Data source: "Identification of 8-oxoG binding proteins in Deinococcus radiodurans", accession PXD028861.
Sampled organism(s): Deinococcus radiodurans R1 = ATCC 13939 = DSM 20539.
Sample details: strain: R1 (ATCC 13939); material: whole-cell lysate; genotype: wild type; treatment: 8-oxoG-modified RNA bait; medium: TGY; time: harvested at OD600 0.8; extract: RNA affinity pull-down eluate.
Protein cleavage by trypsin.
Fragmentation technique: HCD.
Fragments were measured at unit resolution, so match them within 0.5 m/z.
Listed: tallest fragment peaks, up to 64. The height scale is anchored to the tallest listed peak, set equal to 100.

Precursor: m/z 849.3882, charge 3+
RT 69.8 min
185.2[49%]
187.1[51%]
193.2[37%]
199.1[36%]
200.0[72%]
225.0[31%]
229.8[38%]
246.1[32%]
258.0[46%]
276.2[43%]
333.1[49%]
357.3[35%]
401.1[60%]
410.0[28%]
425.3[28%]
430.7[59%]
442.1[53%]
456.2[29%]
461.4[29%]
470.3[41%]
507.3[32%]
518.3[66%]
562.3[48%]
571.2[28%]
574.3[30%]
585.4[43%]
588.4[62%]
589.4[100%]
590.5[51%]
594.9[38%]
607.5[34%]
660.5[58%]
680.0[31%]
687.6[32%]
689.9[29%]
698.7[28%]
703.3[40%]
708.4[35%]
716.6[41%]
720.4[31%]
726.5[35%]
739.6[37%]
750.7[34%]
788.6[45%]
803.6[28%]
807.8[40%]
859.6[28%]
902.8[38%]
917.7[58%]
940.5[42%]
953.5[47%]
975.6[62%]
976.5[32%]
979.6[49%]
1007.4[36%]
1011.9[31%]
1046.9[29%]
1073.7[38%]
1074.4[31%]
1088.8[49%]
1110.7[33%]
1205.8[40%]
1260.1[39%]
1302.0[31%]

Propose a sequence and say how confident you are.
LTGEVDEDDVLDAQEEQAAGQSAR (almost certain)

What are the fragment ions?
589.4 = y6 | 518.3 = y5 | 401.1 = b4 | 660.5 = y7 | 917.7 = y9 | 187.1 = a2 | 590.5 = y6 13C | 979.6 = b18^2 | 333.1 = y3 | 788.6 = y8 | 1073.7 = y20^2 or b10 | 246.1 = y2 | 461.4 = y4 | 1046.9 = y10 | 571.2 = y6-H2O | 859.6 = b8

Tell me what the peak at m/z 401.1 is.
At m/z 401.1: b4, corresponding to the first 4 residues (LTGE), charge 1+.

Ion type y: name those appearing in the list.
y2, y3, y4, y5, y6, y7, y8, y9 and y10.

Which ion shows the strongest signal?
What appears at m/z 589.4 is y6, namely the last 6 residues (AGQSAR), charge 1+.